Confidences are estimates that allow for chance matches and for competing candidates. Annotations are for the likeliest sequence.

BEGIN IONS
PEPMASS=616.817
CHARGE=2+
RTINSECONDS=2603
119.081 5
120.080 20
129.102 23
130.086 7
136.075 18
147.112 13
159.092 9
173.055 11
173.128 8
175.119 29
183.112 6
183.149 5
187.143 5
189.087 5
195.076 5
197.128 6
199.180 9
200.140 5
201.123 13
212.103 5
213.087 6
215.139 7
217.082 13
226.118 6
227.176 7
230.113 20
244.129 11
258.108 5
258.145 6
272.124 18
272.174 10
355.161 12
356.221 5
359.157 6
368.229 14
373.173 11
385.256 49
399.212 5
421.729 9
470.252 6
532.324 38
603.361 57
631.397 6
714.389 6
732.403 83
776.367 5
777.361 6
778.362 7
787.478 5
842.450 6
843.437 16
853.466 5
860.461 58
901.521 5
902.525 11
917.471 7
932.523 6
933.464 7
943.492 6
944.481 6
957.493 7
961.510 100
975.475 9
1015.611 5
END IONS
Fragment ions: y8 961.510, y6 732.403, y7 860.461, y5 603.361, y3 385.256, y4 532.324, y1 175.119, internal TQ 230.113, imm F 120.080, b3 272.124, y7-NH3 843.437, y3-NH3 368.229, internal VT 201.123, b4-H2O 355.161, b4 373.173, b2 173.055, a3 244.129, y7-H2O^2 421.729, internal VT-CO 173.128, internal VT-H2O 183.112, internal TQE 359.157, y7-H2O 842.450, internal GVT 258.145, y8-H2O 943.492, y8-NH3 944.481, y6-H2O 714.389, internal TQ-H2O 212.103, internal QE 258.108
Candidates:
* DGVTQEAFPLR	99%
Matched intensity: 70%; Neutral mass: 1231.619 Da

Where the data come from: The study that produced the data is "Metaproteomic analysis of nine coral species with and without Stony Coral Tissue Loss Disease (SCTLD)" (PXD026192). Recorded for this sample: organism: Dichocoenia stokesii; material: coral nubbin (tissue with skeleton). Proteins were proteolysed with trypsin. The data come from Orbitrap Fusion Lumos.